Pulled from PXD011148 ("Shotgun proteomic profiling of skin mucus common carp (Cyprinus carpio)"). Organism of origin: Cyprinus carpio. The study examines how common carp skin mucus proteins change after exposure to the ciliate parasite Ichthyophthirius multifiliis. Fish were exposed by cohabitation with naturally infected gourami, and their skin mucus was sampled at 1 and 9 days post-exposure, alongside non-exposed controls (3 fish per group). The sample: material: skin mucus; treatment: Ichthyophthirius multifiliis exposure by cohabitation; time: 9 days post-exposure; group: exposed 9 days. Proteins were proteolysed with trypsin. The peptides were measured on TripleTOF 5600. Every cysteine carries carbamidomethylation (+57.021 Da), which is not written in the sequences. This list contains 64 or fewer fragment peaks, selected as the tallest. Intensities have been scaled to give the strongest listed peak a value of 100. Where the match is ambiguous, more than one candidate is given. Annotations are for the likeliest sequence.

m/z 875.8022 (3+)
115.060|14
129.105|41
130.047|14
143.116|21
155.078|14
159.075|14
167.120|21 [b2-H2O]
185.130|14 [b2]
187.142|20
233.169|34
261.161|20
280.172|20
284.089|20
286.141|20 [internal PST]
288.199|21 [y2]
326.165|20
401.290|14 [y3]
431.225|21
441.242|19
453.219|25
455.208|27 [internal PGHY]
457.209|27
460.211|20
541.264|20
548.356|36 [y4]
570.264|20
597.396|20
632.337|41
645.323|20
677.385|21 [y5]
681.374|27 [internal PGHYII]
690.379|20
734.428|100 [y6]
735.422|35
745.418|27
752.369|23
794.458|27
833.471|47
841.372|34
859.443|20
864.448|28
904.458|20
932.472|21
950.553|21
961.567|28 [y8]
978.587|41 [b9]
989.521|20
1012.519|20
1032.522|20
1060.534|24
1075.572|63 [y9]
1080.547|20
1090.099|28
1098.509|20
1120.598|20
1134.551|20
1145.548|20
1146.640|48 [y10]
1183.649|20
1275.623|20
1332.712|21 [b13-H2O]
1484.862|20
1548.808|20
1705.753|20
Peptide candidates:
1. LAPGHYIIIPSTSEANQVGEFLLR: 90%
Mass error: -4.4 ppm
Explained intensity: 31%
Cleavages seen: 10 of 23
Residues the ladder does not order: L1-A2, P3-I9, P10-E14, Q17-V18, L23-R24